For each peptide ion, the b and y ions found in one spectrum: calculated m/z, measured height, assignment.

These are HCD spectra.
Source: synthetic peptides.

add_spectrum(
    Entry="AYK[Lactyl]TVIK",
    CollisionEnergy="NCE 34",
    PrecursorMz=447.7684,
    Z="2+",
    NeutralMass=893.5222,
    msms=[(147.113, 47, "y1"), (235.108, 11, "b2"), (260.197, 36, "y2"), (330.718, 2, "y5²⁺"), (359.265, 15, "y3"), (412.250, 15, "y6²⁺"), (435.224, 8, "b3"), (460.313, 38, "y4"), (536.271, 4, "b4"), (660.429, 100, "y5"), (823.492, 24, "y6")]
)

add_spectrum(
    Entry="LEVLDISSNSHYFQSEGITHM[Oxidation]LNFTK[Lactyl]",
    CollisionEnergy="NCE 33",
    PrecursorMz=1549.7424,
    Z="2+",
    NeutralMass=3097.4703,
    msms=[(243.134, 4, "b2"), (342.202, 28, "b3"), (455.286, 3, "b4"), (581.293, 100, "y4"), (694.377, 78, "y5"), (1192.603, 12, "y9")]
)

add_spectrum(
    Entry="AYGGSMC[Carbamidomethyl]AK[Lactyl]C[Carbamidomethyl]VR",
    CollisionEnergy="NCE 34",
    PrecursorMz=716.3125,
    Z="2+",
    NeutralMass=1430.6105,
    msms=[(175.119, 100, "y1"), (235.108, 39, "b2"), (274.187, 23, "y2"), (292.129, 16, "b3"), (349.151, 10, "b4"), (498.725, 12, "y7²⁺"), (1197.517, 54, "y10")]
)

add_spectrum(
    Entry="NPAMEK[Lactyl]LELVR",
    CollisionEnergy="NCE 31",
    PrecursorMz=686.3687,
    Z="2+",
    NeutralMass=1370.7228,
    msms=[(175.119, 84, "y1"), (212.103, 87, "b2"), (274.187, 20, "y2"), (283.140, 67, "b3"), (315.203, 3, "y5²⁺"), (372.173, 1, "b6²⁺"), (387.271, 30, "y3"), (414.181, 5, "b4"), (415.261, 4, "y6²⁺"), (479.782, 3, "y7²⁺"), (493.237, 4, "b8²⁺"), (516.314, 30, "y4"), (543.223, 7, "b5"), (545.302, 7, "y8²⁺"), (549.779, 2, "b9²⁺"), (580.821, 1, "y9²⁺"), (599.313, 1, "b10²⁺"), (629.347, 55, "y10²⁺"), (629.398, 52, "y5"), (743.339, 2, "b6"), (829.514, 56, "y6"), (856.423, 1, "b7"), (958.557, 48, "y7"), (1089.597, 100, "y8"), (1160.634, 37, "y9"), (1197.618, 1, "b10"), (1257.687, 9, "y10")]
)

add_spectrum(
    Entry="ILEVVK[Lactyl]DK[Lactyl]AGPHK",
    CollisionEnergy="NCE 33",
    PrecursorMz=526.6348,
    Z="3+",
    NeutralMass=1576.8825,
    msms=[(147.113, 26, "y1"), (227.175, 38, "b2"), (255.145, 2, "y5²⁺"), (284.172, 9, "y2"), (355.203, 3, "y6²⁺"), (356.218, 11, "b3"), (381.224, 19, "y3"), (438.246, 42, "y4"), (455.286, 4, "b4"), (509.283, 33, "y5"), (512.775, 47, "y8²⁺"), (562.309, 63, "y9²⁺"), (611.843, 21, "y10²⁺"), (676.364, 22, "y11²⁺"), (709.399, 38, "y6"), (732.906, 15, "y12²⁺"), (824.426, 93, "y7"), (1024.542, 100, "y8"), (1123.611, 59, "y9"), (1222.679, 12, "y10")]
)

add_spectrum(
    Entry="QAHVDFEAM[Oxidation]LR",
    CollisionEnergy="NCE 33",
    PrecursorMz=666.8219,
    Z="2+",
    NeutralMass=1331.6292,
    msms=[(175.119, 100, "y1"), (200.103, 13, "b2"), (288.203, 26, "y2"), (337.162, 48, "b3"), (506.276, 8, "y4"), (635.318, 13, "y5"), (782.387, 13, "y6"), (897.413, 38, "y7"), (898.405, 72, "b8"), (996.482, 23, "y8")]
)

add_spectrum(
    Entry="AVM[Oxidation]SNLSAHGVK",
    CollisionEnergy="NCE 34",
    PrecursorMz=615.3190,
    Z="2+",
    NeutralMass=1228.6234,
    msms=[(147.113, 21, "y1"), (171.113, 59, "b2"), (246.181, 3, "y2"), (303.203, 20, "y3"), (318.148, 25, "b3"), (405.180, 4, "b4"), (413.233, 2, "y8²⁺"), (440.262, 30, "y4"), (456.749, 5, "y9²⁺"), (511.299, 16, "y5"), (519.223, 3, "b5"), (530.266, 42, "y10²⁺"), (579.800, 4, "y11²⁺"), (598.331, 54, "y6"), (632.307, 3, "b6"), (711.415, 31, "y7"), (825.458, 32, "y8"), (912.490, 100, "y9"), (927.435, 2, "b9"), (984.457, 4, "b10"), (1059.525, 42, "y10"), (1083.525, 4, "b11")]
)

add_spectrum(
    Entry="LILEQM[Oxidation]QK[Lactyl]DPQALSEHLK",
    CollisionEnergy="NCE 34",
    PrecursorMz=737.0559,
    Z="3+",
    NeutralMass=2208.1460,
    msms=[(147.113, 10, "y1"), (227.175, 56, "b2"), (260.197, 9, "y2"), (340.259, 9, "b3"), (397.256, 22, "y3"), (469.302, 3, "b4"), (511.785, 26, "y9²⁺"), (526.298, 10, "y4"), (536.789, 2, "b8²⁺"), (569.299, 2, "y10²⁺"), (597.361, 4, "b5"), (613.330, 35, "y5"), (669.357, 2, "y11²⁺"), (726.414, 36, "y6"), (744.396, 4, "b6"), (797.452, 52, "y7"), (806.904, 2, "y13²⁺"), (870.933, 2, "y14²⁺"), (872.455, 6, "b7"), (925.510, 9, "y8"), (991.996, 5, "y16²⁺"), (1022.563, 100, "y9"), (1072.571, 4, "b8"), (1137.590, 26, "y10"), (1187.598, 10, "b9"), (1337.706, 11, "y11"), (1465.765, 4, "y12")]
)

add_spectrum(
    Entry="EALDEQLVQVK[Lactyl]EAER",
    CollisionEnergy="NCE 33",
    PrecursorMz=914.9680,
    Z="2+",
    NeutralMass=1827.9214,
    msms=[(175.119, 26, "y1"), (201.087, 28, "b2"), (304.162, 8, "y2"), (314.171, 7, "b3"), (375.199, 19, "y3"), (429.198, 9, "b4"), (504.241, 20, "y4"), (558.241, 4, "b5"), (686.299, 6, "b6"), (704.357, 43, "y5"), (758.386, 3, "y12²⁺"), (799.383, 7, "b7"), (803.426, 30, "y6"), (898.452, 5, "b8"), (931.484, 96, "y7"), (1030.553, 100, "y8"), (1143.637, 56, "y9"), (1271.695, 29, "y10"), (1400.738, 14, "y11"), (1515.765, 16, "y12")]
)

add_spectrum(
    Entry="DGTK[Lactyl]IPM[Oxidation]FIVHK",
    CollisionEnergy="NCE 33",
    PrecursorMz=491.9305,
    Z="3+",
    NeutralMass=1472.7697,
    msms=[(147.113, 100, "y1"), (284.172, 65, "y2"), (383.240, 40, "y3"), (444.244, 78, "y7²⁺"), (474.219, 44, "b4"), (496.324, 22, "y4"), (587.304, 19, "b5"), (643.393, 61, "y5"), (790.428, 22, "y6"), (887.481, 57, "y7")]
)

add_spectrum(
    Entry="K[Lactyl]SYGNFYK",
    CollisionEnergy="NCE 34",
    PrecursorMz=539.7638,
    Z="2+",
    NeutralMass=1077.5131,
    msms=[(147.113, 41, "y1"), (288.155, 23, "b2"), (310.176, 45, "y2"), (451.219, 10, "b3"), (457.245, 22, "y3"), (571.287, 9, "y4"), (622.283, 9, "b5"), (628.309, 40, "y5"), (769.352, 8, "b6"), (791.372, 95, "y6"), (878.404, 100, "y7")]
)

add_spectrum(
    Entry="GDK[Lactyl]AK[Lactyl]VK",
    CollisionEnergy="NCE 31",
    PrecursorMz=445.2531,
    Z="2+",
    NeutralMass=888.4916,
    msms=[(147.113, 48, "y1"), (173.056, 27, "b2"), (246.181, 36, "y2"), (259.171, 1, "y4²⁺"), (359.229, 49, "y5²⁺"), (373.172, 41, "b3"), (416.742, 11, "y6²⁺"), (444.209, 12, "b4"), (446.297, 69, "y3"), (517.334, 100, "y4"), (644.325, 7, "b5"), (717.451, 41, "y5"), (743.393, 2, "b6"), (832.477, 1, "y6")]
)

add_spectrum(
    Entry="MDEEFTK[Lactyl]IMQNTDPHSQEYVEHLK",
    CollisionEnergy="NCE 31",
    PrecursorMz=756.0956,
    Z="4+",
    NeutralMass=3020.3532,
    msms=[(147.113, 15, "y1"), (199.132, 2, "y3²⁺"), (247.075, 19, "b2"), (260.197, 16, "y2"), (313.187, 5, "y5²⁺"), (376.117, 12, "b3"), (397.256, 16, "y3"), (459.240, 5, "y7²⁺"), (477.200, 11, "b7²⁺"), (505.160, 15, "b4"), (526.298, 21, "y4"), (533.742, 6, "b8²⁺"), (566.785, 4, "y9²⁺"), (625.367, 8, "y5"), (635.315, 16, "y10²⁺"), (652.228, 10, "b5"), (663.291, 2, "b10²⁺"), (683.841, 100, "y11²⁺"), (690.330, 6, "y17³⁺"), (702.303, 4, "b17³⁺"), (741.355, 3, "y12²⁺"), (753.276, 11, "b6"), (788.430, 13, "y6"), (791.878, 12, "y13²⁺"), (848.900, 31, "y14²⁺"), (912.929, 25, "y15²⁺"), (917.473, 10, "y7"), (953.392, 27, "b7"), (978.449, 22, "y16²⁺"), (1034.991, 10, "y17²⁺"), (1045.531, 11, "y8"), (1066.476, 4, "b8"), (1117.472, 1, "b18²⁺"), (1132.563, 19, "y9"), (1197.517, 1, "b9"), (1269.622, 2, "y10"), (1323.629, 1, "y21²⁺"), (1325.575, 1, "b10"), (1366.675, 17, "y11"), (1445.664, 1, "y23²⁺"), (1481.702, 1, "y12"), (1696.792, 2, "y14")]
)